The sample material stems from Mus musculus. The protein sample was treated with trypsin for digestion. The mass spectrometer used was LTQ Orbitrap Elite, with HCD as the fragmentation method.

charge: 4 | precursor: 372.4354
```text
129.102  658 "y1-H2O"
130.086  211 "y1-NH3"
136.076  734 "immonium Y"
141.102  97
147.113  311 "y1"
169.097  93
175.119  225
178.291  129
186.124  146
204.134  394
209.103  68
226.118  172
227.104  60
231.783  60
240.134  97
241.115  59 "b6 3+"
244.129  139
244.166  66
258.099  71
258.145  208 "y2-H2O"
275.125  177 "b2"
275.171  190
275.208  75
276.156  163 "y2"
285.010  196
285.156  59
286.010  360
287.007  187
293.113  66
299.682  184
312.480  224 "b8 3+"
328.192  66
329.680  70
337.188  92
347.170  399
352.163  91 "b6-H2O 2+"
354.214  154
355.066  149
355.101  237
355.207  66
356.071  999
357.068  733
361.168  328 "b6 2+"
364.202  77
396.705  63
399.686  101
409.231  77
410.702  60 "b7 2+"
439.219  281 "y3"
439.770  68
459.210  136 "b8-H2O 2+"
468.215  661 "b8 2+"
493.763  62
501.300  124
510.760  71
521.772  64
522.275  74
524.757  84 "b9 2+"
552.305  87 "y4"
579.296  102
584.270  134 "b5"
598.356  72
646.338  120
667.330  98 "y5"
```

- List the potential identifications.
  HHTHAHVDIYEK
Certainty: very strong